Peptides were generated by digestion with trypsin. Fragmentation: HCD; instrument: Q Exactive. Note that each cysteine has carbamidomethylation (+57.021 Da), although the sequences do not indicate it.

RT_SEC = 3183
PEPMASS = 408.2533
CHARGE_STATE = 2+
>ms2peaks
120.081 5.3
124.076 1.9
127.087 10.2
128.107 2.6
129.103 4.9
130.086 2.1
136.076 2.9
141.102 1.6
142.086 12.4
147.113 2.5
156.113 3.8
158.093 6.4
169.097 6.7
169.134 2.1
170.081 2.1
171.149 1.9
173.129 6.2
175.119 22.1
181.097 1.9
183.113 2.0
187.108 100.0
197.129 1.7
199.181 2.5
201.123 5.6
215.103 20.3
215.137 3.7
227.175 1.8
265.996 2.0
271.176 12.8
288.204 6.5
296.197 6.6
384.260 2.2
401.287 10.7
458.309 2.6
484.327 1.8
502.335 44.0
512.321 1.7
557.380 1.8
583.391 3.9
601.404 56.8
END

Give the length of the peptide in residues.
7 amino acid residues.

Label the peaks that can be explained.
- 175.119: y1
- 288.204: y2
- 401.287: y3
- 502.335: y4
- 601.404: y5
- 215.103: b2
- 158.093: y1-NH3
- 271.176: y2-NH3
- 384.260: y3-NH3
- 484.327: y4-H2O
- 583.391: y5-H2O
- 187.108: a2
- 173.129: VT-CO internal
- 183.113: VT-H2O internal
- 197.129: TI-H2O internal
- 199.181: IL-CO internal
- 201.123: VT internal
- 215.137: TI internal
- 227.175: IL internal

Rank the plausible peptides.
DVVTILR 99%

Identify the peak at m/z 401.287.
m/z 401.287 is due to y3, that is, the last 3 residues (ILR), charge 1+.

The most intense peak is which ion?
m/z 187.108 is assigned as a2, that is, the first 2 residues (DV), charge 1+, minus CO.

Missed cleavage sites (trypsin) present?
None present.